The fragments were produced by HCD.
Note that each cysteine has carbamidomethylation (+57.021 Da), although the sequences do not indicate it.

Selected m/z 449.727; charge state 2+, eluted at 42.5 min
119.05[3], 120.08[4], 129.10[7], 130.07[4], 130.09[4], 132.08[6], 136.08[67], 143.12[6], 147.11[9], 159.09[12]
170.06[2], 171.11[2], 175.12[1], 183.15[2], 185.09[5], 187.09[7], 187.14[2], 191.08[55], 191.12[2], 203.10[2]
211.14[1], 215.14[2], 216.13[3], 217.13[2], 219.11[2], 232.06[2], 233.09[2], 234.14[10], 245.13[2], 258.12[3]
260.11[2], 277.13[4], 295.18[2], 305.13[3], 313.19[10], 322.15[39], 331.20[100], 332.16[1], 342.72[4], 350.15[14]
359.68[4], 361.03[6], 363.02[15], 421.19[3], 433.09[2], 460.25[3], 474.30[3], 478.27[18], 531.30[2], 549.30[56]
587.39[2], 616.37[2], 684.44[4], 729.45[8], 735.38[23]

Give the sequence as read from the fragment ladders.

The precursor appears at m/z 449.727 with charge 2+; its neutral mass is 897.439 Da.

y-ion series, C-terminus onward, starting at 19.018 (water plus a proton):
y1 147.11: +128.09 = K
y2 234.14: +87.03 = S
y3 331.20: +97.06 = P
y4 478.27: +147.07 = F
y5 549.30: +71.03 = A
y6 735.38: +186.08 = W
From the last y ion to the whole peptide (MH+): 163.07 = Y

b series, N-terminal residue first, counted from a proton (1.007):
b2 350.15: +349.14 = a mass that would fit W + Y
b3 421.19: +71.04 = A

matched_peptide = YWAFPSK; calculated_mass = 897.438 Da.

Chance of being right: 0.99
Marked peaks: {"120.08": "F immonium", "129.10": "y1-H2O", "130.09": "y1-NH3", "136.08": "Y immonium", "147.11": "y1", "159.09": "W immonium", "185.09": "internal-PS", "191.12": "internal-AF-CO", "216.13": "y2-H2O", "217.13": "internal-FP-CO", "219.11": "internal-AF", "234.14": "y2", "245.13": "internal-FP", "258.12": "internal-WA", "313.19": "y3-H2O", "322.15": "a2", "331.20": "y3", "332.16": "internal-FPS", "350.15": "b2", "359.68": "y6-NH3 2+", "421.19": "b3", "460.25": "y4-H2O", "478.27": "y4", "531.30": "y5-H2O", "549.30": "y5", "735.38": "y6"}